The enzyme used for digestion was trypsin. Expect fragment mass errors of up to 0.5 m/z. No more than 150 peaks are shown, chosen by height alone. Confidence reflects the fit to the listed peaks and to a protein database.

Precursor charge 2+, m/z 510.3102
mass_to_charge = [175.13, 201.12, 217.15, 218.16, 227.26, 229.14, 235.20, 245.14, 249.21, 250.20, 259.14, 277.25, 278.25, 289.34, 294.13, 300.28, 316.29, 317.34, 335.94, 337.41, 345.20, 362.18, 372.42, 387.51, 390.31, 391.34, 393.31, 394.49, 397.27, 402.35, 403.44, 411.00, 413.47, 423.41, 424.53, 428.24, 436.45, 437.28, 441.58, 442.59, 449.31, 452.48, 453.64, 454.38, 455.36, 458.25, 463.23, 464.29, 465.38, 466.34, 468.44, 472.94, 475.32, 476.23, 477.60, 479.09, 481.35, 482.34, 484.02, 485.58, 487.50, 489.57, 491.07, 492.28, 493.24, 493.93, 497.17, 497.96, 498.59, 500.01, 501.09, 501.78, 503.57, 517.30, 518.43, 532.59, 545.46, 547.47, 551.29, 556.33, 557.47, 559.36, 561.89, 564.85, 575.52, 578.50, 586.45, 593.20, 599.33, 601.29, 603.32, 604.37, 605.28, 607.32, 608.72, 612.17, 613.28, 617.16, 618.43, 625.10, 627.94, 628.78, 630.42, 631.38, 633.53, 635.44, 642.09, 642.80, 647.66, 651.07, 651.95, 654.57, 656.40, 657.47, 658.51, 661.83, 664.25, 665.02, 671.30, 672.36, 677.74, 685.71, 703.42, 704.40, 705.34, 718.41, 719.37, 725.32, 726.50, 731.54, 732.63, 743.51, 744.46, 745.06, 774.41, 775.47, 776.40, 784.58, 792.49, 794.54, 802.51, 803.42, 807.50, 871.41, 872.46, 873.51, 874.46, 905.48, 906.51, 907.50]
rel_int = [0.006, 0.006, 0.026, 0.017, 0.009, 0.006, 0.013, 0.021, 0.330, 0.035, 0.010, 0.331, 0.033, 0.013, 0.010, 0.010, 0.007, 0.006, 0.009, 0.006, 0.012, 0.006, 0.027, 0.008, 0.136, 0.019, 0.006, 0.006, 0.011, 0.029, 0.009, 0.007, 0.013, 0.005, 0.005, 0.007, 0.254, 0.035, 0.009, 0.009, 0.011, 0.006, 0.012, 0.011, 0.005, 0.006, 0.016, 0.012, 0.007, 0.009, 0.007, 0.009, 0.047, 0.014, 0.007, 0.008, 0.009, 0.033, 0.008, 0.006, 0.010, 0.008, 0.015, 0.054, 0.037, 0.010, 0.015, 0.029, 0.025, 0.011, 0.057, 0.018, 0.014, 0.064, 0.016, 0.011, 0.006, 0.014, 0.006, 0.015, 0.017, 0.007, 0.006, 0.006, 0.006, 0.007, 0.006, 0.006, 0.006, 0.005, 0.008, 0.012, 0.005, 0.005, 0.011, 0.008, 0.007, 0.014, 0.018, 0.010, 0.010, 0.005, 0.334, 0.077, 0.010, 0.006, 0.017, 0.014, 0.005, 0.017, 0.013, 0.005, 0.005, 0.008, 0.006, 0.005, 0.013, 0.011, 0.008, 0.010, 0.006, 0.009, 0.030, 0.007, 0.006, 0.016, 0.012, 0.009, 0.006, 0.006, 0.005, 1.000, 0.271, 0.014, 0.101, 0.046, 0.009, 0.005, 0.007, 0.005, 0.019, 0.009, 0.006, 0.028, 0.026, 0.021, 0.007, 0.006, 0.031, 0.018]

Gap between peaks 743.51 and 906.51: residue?
Measured gap 163.00 versus residue mass 163.06: a match to tyrosine (Y).

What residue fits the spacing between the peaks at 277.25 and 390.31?
Between the peaks lies a gap of 113.06, matching leucine or isoleucine (L/I), for which the residue mass is 113.08.

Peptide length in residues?
It has 9 residues.

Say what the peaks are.
ion	m/z
a2	249.21
b2	277.25
b3	390.31
b3 13C	391.34
y4	402.35
y4 13C	403.44
a4	475.32
y5	517.30
y5 13C	518.43
y6	630.42
y6 13C	631.38
a6	703.42
y7	743.51
y7 13C	744.46
b8	873.51
b8 13C	874.46
y8	906.51
y8 13C	907.50

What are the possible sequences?
#1 LYILDLAAK - 99%

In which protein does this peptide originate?
ATP-citrate synthase (CGI_10025561, K1RTR1), residues 209 to 217 (shared; other genes: 1).

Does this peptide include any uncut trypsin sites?
Missed cleavages: none.

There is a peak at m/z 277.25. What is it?
That's b2 at m/z 277.25, in other words the first 2 residues (LY), charge 1+.